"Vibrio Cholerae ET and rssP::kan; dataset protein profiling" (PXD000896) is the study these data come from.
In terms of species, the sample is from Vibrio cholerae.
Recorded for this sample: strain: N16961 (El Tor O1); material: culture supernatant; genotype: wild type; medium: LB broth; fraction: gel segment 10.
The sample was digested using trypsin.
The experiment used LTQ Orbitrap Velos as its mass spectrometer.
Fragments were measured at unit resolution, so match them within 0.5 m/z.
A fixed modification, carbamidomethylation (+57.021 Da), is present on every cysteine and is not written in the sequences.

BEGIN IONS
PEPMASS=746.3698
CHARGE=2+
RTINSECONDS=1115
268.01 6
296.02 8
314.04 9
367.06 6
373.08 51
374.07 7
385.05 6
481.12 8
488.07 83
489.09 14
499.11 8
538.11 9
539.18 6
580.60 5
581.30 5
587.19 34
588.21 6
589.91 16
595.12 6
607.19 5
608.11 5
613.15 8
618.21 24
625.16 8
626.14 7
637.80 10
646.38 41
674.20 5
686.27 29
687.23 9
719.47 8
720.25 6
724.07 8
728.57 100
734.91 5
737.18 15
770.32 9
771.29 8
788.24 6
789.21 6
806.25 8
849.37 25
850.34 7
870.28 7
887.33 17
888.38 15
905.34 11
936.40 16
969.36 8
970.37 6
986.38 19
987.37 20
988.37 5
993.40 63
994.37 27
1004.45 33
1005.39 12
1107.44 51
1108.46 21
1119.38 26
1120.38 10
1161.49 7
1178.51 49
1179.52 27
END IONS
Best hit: EAIANGSYVVDPEK (high, 99%)
Formula: C65H102N16O24; Monoisotopic mass: 1490.7253 Da; Precursor mass error: -0.2 ppm; Bond coverage: 10 of 13; Protein: Negative regulator of flagellin synthesis (VC_2204, Q9KQ03); Protein's organism: Vibrio cholerae; Precursor neutral mass: 1490.725 Da; Residues the ladder does not order: E1-A2, P12-K14
Fragment ions: b(3)-H2O 296.02, b(3) 314.04, b(4)-H2O 367.06, y(3) 373.08, y(3) M+1 374.07, b(4) 385.05, b(5)-H2O 481.12, y(4) 488.07, y(4) M+1 489.09, b(5) 499.11, b(6)-H2O 538.11, y(5) 587.19, y(5) M+1 588.21, y(11)++ 589.91, b(7)-H2O 625.16, y(12)++ 646.38, y(6) 686.27, y(6) M+1 687.23, precursor-H2O++ 737.18, b(8)-H2O 788.24, b(8) 806.25, y(7) 849.37, y(7) M+1 850.34, b(9)-H2O 887.33, b(9) 905.34, y(8) 936.40, b(10)-H2O 986.38, b(10)-NH3 987.37, b(10)-NH3 M+1 988.37, y(9) 993.40, y(9) M+1 994.37, b(10) 1004.45, b(10) M+1 1005.39, y(10) 1107.44, y(10) M+1 1108.46, b(11) 1119.38, b(11) M+1 1120.38, y(11)-NH3 1161.49, y(11) 1178.51, y(11) M+1 1179.52